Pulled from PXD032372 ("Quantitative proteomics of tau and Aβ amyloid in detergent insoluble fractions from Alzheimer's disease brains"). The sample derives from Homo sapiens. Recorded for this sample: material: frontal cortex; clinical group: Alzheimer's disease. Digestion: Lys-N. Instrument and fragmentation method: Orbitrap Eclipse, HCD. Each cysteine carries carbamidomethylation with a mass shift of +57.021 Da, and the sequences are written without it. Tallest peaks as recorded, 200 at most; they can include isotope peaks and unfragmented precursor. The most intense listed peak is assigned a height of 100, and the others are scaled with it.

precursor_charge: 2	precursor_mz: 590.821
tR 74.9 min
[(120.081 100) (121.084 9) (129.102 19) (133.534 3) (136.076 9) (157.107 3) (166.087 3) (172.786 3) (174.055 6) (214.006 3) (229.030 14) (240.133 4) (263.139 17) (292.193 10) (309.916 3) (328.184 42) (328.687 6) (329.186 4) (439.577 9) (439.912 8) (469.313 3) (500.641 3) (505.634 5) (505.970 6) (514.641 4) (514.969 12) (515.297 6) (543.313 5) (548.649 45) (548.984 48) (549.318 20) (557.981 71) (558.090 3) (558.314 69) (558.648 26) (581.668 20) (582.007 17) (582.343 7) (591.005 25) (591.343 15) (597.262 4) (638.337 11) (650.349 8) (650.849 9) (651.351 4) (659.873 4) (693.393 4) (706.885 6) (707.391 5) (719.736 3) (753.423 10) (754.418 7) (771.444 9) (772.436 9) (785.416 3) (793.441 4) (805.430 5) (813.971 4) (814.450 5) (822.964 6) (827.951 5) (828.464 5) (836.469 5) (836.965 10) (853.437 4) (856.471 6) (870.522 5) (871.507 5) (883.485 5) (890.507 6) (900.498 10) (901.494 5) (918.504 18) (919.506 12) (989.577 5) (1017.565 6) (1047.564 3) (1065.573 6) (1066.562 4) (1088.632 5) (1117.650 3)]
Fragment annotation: 263.139: y2, 469.313: b4, 918.504: b9, 1065.573: b10, 240.133: b2-NH3, 753.423: b8-H2O, 900.498: b9-H2O, 1047.564: b10-H2O, 890.507: a9, 120.081: immonium F, 121.084: immonium F iso1, 901.494: b9-H2O iso1, 919.506: b9 iso1
Matches:
#1 KQVIGTGSFFP	0.90
Formula: C56H85N13O15; Theoretical neutral mass: 1179.6288 Da; Matched intensity: 22%; Bonds covered: 3 of 10; Species: Homo sapiens; Residues the ladder does not order: K1-I4, G5-F9